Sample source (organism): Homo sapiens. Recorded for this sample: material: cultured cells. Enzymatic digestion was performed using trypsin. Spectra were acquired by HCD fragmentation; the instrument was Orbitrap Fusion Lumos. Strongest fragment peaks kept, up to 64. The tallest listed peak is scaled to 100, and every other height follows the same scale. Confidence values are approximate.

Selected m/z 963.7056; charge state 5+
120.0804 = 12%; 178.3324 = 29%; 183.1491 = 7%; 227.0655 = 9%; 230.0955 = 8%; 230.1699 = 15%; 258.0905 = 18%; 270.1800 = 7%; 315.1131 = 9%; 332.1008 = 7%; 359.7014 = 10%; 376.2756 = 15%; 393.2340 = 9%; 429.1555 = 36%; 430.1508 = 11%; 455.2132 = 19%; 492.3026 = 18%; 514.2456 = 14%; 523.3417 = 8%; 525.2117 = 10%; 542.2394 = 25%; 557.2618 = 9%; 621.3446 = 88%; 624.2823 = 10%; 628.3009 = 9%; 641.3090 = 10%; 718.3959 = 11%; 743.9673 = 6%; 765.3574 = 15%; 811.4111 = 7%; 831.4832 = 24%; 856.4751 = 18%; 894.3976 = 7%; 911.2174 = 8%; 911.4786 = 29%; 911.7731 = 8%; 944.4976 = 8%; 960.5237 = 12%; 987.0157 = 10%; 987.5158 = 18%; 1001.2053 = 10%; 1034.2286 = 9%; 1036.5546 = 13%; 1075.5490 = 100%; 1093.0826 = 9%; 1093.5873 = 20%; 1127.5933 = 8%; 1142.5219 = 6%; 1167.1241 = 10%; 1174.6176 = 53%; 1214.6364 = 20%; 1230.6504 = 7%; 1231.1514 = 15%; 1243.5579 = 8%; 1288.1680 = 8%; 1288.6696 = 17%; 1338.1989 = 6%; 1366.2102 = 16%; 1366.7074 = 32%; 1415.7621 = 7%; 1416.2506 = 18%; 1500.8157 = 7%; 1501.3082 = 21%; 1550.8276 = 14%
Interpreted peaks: imm(F) 120.08, internal PC(cam)-CO 230.10, tag ion 230.17, internal PC(cam) 258.09, internal IVG 270.18, internal PC(cam)G 315.11, internal C(cam)GN 332.10, b1 393.23, internal PC(cam)GN 429.16, internal PIED 455.21, b2 492.30, internal PC(cam)GNI 542.24, y4 557.26, b3 621.34, y5 628.30, internal PC(cam)GNIV 641.31, b4 718.40, y6 765.36, b5 831.48, y7 894.40, b6 960.52, y15 2+ 987.02, y15 2+ isotope 987.52, y16 2+ 1036.55, b7 1075.55, y17 2+ 1093.08, y17 2+ isotope 1093.59, y9 1142.52, b8 1174.62, y19 2+ 1230.65, y19 2+ isotope 1231.15, y10 1243.56, y20 2+ 1288.17, y20 2+ isotope 1288.67, y22 2+ 1366.21, y22 2+ isotope 1366.71, y23 2+ 1415.76, y25 2+ 1500.82, y25 2+ isotope 1501.31
Peptide call: (tmt)-YVEPIEDVPC(cam)GNIVGLVGVDQFLVK(tmt)TGTITTFEHAHNMR 99%
Chemical formula: C210[13C]8H343N53[15N]2O63S2 | Theoretical neutral mass: 4813.4977 Da | Precursor error: -1.3 ppm | Explained intensity: 71% | Bond coverage: 22 of 38 | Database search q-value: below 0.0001 | From protein: Elongation factor 2 (EEF2, P13639) | Organism: Homo sapiens | Neutral mass: 4813.492 Da